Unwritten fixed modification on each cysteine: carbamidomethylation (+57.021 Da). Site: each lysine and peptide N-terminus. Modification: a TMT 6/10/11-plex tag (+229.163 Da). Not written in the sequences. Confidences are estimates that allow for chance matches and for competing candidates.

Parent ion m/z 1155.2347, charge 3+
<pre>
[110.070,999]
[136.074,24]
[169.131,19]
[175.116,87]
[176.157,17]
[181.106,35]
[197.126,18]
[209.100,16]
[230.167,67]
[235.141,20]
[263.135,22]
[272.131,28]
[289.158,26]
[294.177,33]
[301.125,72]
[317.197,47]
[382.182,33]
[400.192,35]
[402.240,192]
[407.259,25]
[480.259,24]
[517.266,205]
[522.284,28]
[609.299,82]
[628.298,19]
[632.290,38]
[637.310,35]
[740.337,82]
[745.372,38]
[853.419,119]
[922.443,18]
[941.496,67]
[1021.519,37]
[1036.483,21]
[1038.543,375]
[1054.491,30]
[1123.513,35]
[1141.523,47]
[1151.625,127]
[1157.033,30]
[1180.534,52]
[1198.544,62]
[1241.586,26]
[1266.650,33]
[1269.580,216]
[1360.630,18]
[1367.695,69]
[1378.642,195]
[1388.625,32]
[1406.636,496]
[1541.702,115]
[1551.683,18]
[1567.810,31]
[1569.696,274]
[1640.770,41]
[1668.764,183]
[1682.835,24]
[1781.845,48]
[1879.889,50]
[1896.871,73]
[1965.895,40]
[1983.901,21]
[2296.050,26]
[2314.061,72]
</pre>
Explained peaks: 175.116 -> y1; 289.158 -> y2; 402.240 -> y3; 517.266 -> y4; 632.290 -> y5; 745.372 -> y6; 941.496 -> y8; 1038.543 -> y9; 1151.625 -> y10; 1266.650 -> y11; 1367.695 -> y12; 1567.810 -> y14; 1682.835 -> y15; 317.197 -> b1; 480.259 -> b2; 609.299 -> b3; 740.337 -> b4; 853.419 -> b5; 1054.491 -> b7; 1141.523 -> b8; 1198.544 -> b9; 1269.580 -> b10; 1406.636 -> b11; 1569.696 -> b12; 1668.764 -> b13; 1781.845 -> b14; 1896.871 -> b15; 1983.901 -> b16; 1157.033 -> b19^2; 272.131 -> y2-NH3; 1021.519 -> y9-NH3; 922.443 -> b6-H2O; 1036.483 -> b7-H2O; 1123.513 -> b8-H2O; 1180.534 -> b9-H2O; 1388.625 -> b11-H2O; 1551.683 -> b12-H2O; 1965.895 -> b16-H2O; 2296.050 -> b19-NH3; 1241.586 -> a10; 1378.642 -> a11; 1541.702 -> a12; 1640.770 -> a13; 169.131 -> internal PV-CO; 181.106 -> internal AH-CO; 197.126 -> internal PV; 209.100 -> internal AH; 235.141 -> internal YV-CO; 263.135 -> internal YV; 294.177 -> internal PPV; 301.125 -> internal HY; 400.192 -> internal HYV; 407.259 -> internal LPPV; 522.284 -> internal PPVID; 637.310 -> internal PPVIDD; 110.070 -> imm(H); 136.074 -> imm(Y); 230.167 -> intact tag
Proposed peptide: SYEMLSNSGAHYVIDSITDLPPVIDDINR
Reliability: 0.90
Modified residues: only the fixed ones | Theoretical neutral mass: 3462.7180 Da | Matched intensity: 96% | Organism: Nematostella vectensis | Order not shown by the fragments: S6-N7, P22-V23

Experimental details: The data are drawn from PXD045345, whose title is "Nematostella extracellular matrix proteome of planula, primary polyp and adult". The biological material was derived from Nematostella vectensis. Sample details: material: decellularized mesoglea (extracellular matrix). The enzyme used for digestion was trypsin. Recorded on Q Exactive.